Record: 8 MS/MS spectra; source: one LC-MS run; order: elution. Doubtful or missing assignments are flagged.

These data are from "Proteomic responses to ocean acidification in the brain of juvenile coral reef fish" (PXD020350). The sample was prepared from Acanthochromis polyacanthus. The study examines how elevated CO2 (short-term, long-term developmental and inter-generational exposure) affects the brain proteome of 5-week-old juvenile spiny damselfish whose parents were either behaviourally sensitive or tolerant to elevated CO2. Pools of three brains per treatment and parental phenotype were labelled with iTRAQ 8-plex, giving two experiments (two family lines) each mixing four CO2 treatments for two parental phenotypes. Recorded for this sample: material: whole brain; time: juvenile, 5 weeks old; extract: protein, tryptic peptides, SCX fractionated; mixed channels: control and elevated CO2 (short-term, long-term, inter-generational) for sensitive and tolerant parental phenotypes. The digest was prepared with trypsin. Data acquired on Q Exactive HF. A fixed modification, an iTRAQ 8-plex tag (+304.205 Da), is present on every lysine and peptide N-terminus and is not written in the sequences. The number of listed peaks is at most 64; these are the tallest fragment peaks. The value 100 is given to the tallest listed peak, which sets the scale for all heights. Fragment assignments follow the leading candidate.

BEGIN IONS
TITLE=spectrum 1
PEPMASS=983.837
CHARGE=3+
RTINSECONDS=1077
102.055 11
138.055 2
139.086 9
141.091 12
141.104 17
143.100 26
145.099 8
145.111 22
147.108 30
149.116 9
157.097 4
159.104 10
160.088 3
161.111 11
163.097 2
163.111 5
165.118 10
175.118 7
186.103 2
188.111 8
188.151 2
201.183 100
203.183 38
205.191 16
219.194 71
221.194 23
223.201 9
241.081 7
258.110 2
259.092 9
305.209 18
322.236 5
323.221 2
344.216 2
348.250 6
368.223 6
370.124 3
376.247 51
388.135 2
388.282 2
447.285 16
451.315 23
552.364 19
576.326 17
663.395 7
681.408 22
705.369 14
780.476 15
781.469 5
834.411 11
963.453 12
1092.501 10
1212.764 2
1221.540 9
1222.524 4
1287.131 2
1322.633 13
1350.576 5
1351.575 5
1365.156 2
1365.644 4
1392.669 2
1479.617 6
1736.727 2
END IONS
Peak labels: 102.055: imm. E, 305.209: whole tag, 348.250: a1, 370.124: internal EEE-H2O, 376.247: b1, 388.135: internal EEE, 447.285: b2, 451.315: y1, 552.364: y2, 576.326: b3, 663.395: y3-H2O, 681.408: y3, 705.369: b4, 780.476: y4, 834.411: b5, 963.453: b6, 1092.501: b7, 1212.764: y5, 1221.540: b8, 1287.131: y16^2+, 1350.576: b9, 1351.575: b9 isotope, 1479.617: b10, 1736.727: b12
Peptide: AAEEEEEEEEQEKVETK selected as M+1, 99%
Theoretical neutral mass: 2947.4914 Da

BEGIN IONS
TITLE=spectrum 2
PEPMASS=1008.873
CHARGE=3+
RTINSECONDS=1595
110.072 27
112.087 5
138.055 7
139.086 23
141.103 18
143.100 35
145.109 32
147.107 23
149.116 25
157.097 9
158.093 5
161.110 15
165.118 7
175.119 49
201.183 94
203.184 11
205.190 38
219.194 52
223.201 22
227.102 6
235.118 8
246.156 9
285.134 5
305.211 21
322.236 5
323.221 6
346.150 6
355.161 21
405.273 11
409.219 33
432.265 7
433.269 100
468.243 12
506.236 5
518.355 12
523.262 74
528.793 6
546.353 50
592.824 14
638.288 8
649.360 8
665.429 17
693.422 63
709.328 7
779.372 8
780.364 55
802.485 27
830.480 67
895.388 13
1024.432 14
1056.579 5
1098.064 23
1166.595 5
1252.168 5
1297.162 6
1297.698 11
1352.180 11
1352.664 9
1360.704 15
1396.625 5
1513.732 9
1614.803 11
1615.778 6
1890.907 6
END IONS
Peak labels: 110.072: imm. H, 112.087: imm. R-NH3, 158.093: y1-NH3, 175.119: y1, 227.102: internal PE, 235.118: internal HP, 246.156: y2, 285.134: internal FH, 305.211: whole tag, 355.161: internal PEQ, 405.273: a1, 409.219: y3, 433.269: b1, 468.243: internal PEQL, 506.236: y4-NH3, 518.355: a2, 523.262: y4, 528.793: b6^2+, 546.353: b2, 592.824: b7^2+, 638.288: y5, 649.360: b8^2+, 665.429: a3, 693.422: b3, 709.328: y6, 780.364: y7, 802.485: a4, 830.480: b4, 895.388: y8, 1024.432: y9, 1056.579: b6, 1098.064: y17^2+, 1166.595: y18^2+, 1614.803: y12
Peptide: QLFHPEQLITGKEDAAN(+0.98)NYAR, 99%
Theoretical neutral mass: 3023.5926 Da

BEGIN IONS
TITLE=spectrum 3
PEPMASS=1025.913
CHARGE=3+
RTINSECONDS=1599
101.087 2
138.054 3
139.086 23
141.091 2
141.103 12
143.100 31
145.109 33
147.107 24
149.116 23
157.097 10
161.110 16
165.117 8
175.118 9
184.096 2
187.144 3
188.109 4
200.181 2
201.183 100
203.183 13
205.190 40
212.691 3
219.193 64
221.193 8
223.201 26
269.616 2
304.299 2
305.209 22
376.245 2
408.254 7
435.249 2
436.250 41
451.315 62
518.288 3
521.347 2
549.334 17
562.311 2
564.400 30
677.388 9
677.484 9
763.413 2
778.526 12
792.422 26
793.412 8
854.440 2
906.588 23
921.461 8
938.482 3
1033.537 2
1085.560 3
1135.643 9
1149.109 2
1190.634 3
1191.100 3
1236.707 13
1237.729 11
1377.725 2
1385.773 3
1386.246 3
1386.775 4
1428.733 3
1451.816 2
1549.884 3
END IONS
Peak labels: 305.209: whole tag, 408.254: a1, 436.250: b1, 451.315: y1, 521.347: a2, 549.334: b2, 564.400: y2, 677.388: b3, 677.484: y3, 763.413: b8^2+, 778.526: y4, 792.422: b4, 906.588: y6, 921.461: b5, 1135.643: y8, 1149.109: b16^2+, 1191.100: b17-NH3^2+, 1236.707: y9, 1549.884: y12
Peptide: MIQDEKGDVTITNDGATILK selected as M+1, 99%
Theoretical neutral mass: 3073.7097 Da

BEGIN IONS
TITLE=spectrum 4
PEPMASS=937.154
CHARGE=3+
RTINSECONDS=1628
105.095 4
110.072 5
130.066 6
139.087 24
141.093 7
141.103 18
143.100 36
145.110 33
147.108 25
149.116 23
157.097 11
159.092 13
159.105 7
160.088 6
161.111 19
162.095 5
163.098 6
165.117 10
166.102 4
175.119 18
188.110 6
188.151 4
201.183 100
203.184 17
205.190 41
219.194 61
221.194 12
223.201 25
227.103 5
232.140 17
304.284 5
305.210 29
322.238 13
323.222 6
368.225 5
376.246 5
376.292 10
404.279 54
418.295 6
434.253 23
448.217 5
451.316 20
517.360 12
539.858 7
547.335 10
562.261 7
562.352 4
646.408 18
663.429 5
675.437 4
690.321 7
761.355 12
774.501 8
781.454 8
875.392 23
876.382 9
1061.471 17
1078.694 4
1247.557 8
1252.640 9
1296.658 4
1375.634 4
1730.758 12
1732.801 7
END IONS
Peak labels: 159.092: imm. W, 175.119: y1, 232.140: y2, 376.292: a1, 404.279: b1, 448.217: y4, 517.360: b2, 539.858: b4^2+, 562.261: y5, 646.408: b3, 675.437: internal LEK, 690.321: y6, 761.355: y7, 781.454: b8^2+, 875.392: y8, 1061.471: y9, 1078.694: b4, 1247.557: y10, 1375.634: y11, 1730.758: y14
Peptide: VLEKPEEQWWNAQNSEGR selected as M+1, 99%
Theoretical neutral mass: 2807.4452 Da

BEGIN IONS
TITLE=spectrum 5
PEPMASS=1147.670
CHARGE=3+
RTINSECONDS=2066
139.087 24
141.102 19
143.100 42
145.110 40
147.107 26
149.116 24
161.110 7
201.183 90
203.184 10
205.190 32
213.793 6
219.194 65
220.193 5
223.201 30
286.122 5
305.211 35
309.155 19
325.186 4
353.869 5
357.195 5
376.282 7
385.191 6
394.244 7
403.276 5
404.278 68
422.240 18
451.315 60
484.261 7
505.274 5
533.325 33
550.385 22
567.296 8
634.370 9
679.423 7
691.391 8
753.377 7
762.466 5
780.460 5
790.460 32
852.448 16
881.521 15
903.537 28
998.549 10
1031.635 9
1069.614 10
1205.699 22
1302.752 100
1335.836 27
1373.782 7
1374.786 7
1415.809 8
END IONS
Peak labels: 286.122: internal PGM, 305.211: whole tag, 309.155: internal PPN, 325.186: internal PNL, 376.282: a1, 385.191: internal PGMV, 404.278: b1, 422.240: internal PPNL, 451.315: y1, 533.325: b2, 550.385: y2, 634.370: b3, 679.423: y3, 691.391: b4, 762.466: y4-H2O, 790.460: b5, 881.521: y5, 903.537: b6, 1069.614: b15^2+, 1205.699: y8, 1302.752: y9, 1335.836: b7, 1373.782: y10, 1374.786: y10 isotope
Peptide: VETGVLKPGMVVTFAPPNLTTEVK selected as M+1, 99%
Theoretical neutral mass: 3438.9928 Da

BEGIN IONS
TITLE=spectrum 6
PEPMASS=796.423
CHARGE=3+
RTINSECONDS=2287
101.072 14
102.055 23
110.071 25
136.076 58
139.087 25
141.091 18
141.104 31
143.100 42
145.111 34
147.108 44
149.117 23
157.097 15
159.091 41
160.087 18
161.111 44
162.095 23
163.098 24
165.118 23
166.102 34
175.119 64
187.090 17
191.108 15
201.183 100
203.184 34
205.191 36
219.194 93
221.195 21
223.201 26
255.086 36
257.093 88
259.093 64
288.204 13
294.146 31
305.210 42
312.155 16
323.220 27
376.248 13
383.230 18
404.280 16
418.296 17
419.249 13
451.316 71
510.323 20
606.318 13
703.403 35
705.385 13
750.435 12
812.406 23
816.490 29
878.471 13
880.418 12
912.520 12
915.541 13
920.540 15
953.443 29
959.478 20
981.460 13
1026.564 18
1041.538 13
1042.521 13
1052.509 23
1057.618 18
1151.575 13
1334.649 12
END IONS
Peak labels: 101.072: imm. Q, 102.055: imm. E, 136.076: imm. Y, 175.119: y1, 305.210: whole tag, 703.403: b5, 816.490: b6, 880.418: y7, 981.460: y8
Peptide: GAQAAIVVYDITNEESFVR selected as M+1, 65%; alternatively other, 35%

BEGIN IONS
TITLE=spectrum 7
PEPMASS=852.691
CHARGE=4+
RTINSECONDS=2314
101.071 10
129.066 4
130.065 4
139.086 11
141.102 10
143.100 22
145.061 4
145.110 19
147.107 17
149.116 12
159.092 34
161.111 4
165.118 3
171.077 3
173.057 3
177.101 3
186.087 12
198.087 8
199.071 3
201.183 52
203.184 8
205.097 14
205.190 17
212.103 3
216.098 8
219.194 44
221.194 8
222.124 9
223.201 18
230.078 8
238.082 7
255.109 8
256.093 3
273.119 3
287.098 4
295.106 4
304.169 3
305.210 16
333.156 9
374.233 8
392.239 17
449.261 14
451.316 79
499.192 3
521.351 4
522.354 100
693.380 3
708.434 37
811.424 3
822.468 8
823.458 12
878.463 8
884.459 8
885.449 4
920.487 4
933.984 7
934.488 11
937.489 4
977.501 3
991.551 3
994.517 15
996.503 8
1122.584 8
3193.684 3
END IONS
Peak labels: 101.071: imm. Q, 129.066: internal GA, 145.061: internal SG, 159.092: imm. W, 177.101: internal FG-CO, 186.087: internal GQ, 198.087: internal QS-H2O, 205.097: internal FG, 216.098: internal QS, 230.078: internal DN, 255.109: internal GQS-H2O, 273.119: internal GQS, 287.098: internal GNN(+0.98), 305.210: whole tag, 333.156: internal FGQ, 392.239: b1, 449.261: b2, 451.316: y1, 522.354: y2, 693.380: b4, 708.434: y3, 823.458: y4, 878.463: b6, 884.459: b13^2+, 885.449: y14-H2O^2+, 920.487: y5-NH3, 933.984: b14^2+, 934.488: b14^2+ isotope, 937.489: y5, 977.501: y6-NH3, 991.551: b7, 994.517: y6, 1122.584: y8
Peptide: SGPFGQIFRPDNFVFGQSGAGNN(+0.98)WAK, 50%; alternatively SGPFGQLFRPDNFVFGQSGAGNN(+0.98)WAK, 45%
Mass alone cannot separate the I and L versions.

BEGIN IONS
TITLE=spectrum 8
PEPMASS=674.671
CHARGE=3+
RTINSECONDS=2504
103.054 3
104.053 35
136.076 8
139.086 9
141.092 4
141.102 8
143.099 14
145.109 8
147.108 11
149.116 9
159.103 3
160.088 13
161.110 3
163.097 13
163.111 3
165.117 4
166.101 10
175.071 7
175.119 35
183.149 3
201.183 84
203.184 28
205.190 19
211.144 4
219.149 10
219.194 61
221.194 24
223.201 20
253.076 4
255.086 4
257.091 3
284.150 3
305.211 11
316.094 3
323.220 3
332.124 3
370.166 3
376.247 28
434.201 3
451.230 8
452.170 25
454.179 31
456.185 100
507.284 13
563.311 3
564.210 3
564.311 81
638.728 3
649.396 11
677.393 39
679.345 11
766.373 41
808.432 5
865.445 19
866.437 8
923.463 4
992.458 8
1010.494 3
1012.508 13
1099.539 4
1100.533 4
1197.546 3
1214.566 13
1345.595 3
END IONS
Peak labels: 104.053: imm. M, 175.119: y1, 305.211: whole tag, 376.247: b1, 434.201: y3-NH3, 451.230: y3, 507.284: b2, 564.311: b3, 649.396: a4, 677.393: b4, 679.345: y5, 766.373: y6, 808.432: b5, 865.445: y7, 923.463: b6, 1010.494: b7, 1012.508: y8, 1099.539: y9, 1100.533: y9 isotope, 1197.546: y10-NH3, 1214.566: y10, 1345.595: y11
Peptide: AMGIMN(+0.98)SFVSDIFER, 99%
Theoretical neutral mass: 2020.9905 Da